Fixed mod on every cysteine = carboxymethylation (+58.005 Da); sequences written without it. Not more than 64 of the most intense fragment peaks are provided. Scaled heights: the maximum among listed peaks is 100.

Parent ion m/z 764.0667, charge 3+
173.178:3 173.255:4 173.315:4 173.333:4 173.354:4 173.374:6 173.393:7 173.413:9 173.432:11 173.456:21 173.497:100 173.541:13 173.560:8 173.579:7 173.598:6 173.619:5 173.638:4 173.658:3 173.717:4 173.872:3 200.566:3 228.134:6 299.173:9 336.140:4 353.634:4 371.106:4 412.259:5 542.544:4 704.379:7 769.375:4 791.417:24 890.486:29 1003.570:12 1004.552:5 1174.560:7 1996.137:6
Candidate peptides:
1. INALTAASEAACLIVSVDETIK: 90%
PTMs: only the fixed ones; Calculated monoisotopic mass: 2289.1774 Da; Share of listed intensity explained: 27%; Bond coverage: 8 of 21; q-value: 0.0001; Neutral mass: 2289.178 Da; Residues whose order the peaks leave open: I1-N2, T5-C12, V17-K22
Peak assignments:
173.178 3 n/a
173.255 4 n/a
173.315 4 n/a
173.333 4 n/a
173.354 4 n/a
173.374 6 n/a
173.393 7 n/a
173.413 9 n/a
173.432 11 n/a
173.456 21 n/a
173.497 100 n/a
173.541 13 n/a
173.560 8 n/a
173.579 7 n/a
173.598 6 n/a
173.619 5 n/a
173.638 4 n/a
173.658 3 n/a
173.717 4 n/a
173.872 3 n/a
200.566 3 n/a
228.134 6 b2
299.173 9 b3
336.140 4 n/a
353.634 4 n/a
371.106 4 n/a
412.259 5 b4
542.544 4 n/a
704.379 7 y6
769.375 4 n/a
791.417 24 y7
890.486 29 y8
1003.570 12 y9
1004.552 5 n/a
1174.560 7 b12
1996.137 6 n/a

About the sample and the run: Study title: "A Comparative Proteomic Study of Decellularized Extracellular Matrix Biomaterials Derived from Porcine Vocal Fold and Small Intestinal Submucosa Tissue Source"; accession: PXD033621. Organism of origin: Sus scrofa. Sample conditions: material: vocal fold; treatment: native (not decellularized). The peptides come from proteins digested with trypsin. The spectra were recorded on Orbitrap Fusion.